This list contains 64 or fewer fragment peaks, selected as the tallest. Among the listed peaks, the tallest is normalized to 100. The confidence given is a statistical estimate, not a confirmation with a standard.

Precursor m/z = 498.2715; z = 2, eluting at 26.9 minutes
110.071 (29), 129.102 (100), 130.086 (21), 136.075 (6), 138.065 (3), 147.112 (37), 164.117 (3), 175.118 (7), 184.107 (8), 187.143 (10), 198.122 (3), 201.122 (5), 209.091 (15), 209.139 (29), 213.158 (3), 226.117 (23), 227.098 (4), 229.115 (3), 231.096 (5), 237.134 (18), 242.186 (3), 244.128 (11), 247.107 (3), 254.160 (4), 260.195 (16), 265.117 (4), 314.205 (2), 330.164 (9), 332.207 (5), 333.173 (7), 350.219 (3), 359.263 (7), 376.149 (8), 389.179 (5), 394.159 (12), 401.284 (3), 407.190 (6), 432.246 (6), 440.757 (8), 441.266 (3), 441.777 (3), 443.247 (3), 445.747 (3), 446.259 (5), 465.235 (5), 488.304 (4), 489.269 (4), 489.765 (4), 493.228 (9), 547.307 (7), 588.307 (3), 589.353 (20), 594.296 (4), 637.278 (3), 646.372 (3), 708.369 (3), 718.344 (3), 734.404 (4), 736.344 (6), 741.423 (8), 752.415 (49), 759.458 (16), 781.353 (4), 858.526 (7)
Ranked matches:
  DKYTEVLK (prob. 99%)
Mods: none; Error: -5.1 ppm; Explained intensity: 60%; Backbone bonds with an ion: 7 of 7; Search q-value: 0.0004; From protein: Large ribosomal subunit protein uL13 (RPL13A, P40429); Residues: 190-197; Species: Homo sapiens; Peptide ends: one end was not made by the enzyme
Interpreted peaks:
129.102	y1-18
130.086	y1-17
136.075	imm. Y
147.112	y1
226.117	b2-18
242.186	y2-18
244.128	b2
260.195	y2
330.164	int(TEV)
359.263	y3
376.149	int(YTE-18)
389.179	b3-18
394.159	int(YTE)
407.190	b3
432.246	y7-17(2+)
440.757	y7(2+)
443.247	int(TEVL)
488.304	y4
489.269	prec-18(2+)
493.228	int(YTEV)
589.353	y5
637.278	b5
734.404	y6-18
736.344	b6
752.415	y6

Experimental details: The biological material was derived from Homo sapiens. The protease used was trypsin. The measurements used Orbitrap Exploris 480 as the mass spectrometer and HCD for fragmentation.